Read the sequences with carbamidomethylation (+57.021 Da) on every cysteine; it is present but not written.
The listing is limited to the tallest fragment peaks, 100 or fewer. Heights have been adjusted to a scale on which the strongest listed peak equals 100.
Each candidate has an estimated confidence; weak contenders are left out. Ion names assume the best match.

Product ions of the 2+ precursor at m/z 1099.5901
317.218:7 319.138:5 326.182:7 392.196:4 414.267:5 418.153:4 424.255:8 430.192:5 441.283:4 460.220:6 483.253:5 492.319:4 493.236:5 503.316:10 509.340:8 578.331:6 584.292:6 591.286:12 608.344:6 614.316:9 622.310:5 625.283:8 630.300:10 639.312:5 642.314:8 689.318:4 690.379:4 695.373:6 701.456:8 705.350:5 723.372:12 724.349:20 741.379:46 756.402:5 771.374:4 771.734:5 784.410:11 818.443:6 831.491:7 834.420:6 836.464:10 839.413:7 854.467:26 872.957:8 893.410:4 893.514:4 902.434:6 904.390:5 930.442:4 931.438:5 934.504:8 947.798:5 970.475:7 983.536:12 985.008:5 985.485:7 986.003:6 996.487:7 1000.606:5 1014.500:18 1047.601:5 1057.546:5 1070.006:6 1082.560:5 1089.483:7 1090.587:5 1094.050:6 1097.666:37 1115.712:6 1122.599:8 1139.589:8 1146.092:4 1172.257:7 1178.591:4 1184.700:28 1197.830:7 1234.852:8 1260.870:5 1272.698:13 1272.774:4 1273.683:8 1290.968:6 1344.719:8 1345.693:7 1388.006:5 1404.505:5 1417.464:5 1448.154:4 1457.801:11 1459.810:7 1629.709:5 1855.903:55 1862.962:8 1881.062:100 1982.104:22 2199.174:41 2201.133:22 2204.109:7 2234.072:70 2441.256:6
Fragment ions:
317.218,y3
503.316,y5
701.456,y7
1000.606,y10
1097.666,y11
1184.700,y12
1344.719,y13
1457.801,y14
1881.062,y18
1982.104,y19
642.314,b6
741.379,b7
854.467,b8
1014.500,b9
625.283,b6-NH3
723.372,b7-H2O
724.349,b7-NH3
836.464,b8-H2O
996.487,b9-H2O
614.316,a6
1090.587,p-H2O²⁺
424.255,internal PLNV
460.220,internal VLCS
Shortlist:
1. DTTPLNVLCSPGIQ[Deamidated]VVSVGIK (confidence 0.98)
PTMs: deamidation on Q14
Calculated mass: 2197.1664 Da
Precursor mass error: -0.4 ppm
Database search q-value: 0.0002
Species: Homo sapiens
Measured neutral mass: 2197.166 Da

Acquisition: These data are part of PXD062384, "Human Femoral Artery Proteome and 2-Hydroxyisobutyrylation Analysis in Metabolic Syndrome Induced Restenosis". The biological source of the sample is Homo sapiens. Digestion of the proteins employed trypsin. Acquired on timsTOF Pro. These are deconvoluted peaks, so an ion of higher charge, the precursor included, can appear at its 1+ m/z.